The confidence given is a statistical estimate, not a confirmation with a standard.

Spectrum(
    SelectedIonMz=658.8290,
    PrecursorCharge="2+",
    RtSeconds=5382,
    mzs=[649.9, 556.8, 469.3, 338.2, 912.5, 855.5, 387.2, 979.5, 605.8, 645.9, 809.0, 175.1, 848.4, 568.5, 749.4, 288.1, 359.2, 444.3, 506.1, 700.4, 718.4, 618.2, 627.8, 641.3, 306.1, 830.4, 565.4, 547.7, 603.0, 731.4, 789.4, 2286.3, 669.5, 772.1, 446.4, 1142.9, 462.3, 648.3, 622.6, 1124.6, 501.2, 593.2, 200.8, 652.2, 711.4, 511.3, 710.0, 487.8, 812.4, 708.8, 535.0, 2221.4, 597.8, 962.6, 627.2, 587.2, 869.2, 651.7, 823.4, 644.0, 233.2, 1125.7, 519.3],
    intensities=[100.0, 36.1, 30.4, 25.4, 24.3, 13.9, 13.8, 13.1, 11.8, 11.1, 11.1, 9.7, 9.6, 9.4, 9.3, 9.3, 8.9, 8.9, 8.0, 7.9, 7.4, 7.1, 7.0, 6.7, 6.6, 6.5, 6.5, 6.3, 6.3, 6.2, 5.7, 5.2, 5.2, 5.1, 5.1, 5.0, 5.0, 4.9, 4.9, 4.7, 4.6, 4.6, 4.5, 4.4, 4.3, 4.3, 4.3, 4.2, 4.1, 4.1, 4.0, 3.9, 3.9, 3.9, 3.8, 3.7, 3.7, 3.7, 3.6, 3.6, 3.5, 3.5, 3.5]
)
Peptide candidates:
1. GFTVGGETVMYR - 0.99
PTMs: none | Chemical formula: C58H89N15O18S | Calculated monoisotopic mass: 1315.6231 Da | Explained intensity: 63% | Backbone bonds with an ion: 10 of 11 | From protein: Acetyl-CoA decarbonylase/synthase complex, subunit gamma (cdhE, A0A975BHJ2) | Protein positions: 72-83 | Neutral mass: 1315.643 Da
Peak identities: 175.1 y1+, 288.1 b3-H2O+, 306.1 b3+, 338.2 y2+, 387.2 b4-H2O+, 444.3 b5-H2O+, 462.3 b5+, 469.3 y3+, 501.2 b6-H2O+, 519.3 b6+, 556.8 y10++, 568.5 y4+, 648.3 b7+, 649.9 prec-H2O++, 652.2 y5-NH3+, 669.5 y5+, 731.4 b8-H2O+, 749.4 b8+, 830.4 b9-H2O+, 848.4 b9+, 855.5 y7+, 912.5 y8+, 979.5 b10+, 1124.6 b11-H2O+, 1125.7 b11-H2O+ 13C

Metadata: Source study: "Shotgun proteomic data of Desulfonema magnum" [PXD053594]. Species of origin: Desulfonema magnum str. Montpellier. The digest was prepared with trypsin. Instrument: Bruker Daltonics amaZon series. Fragment masses are of low resolution, good to about 0.5 m/z.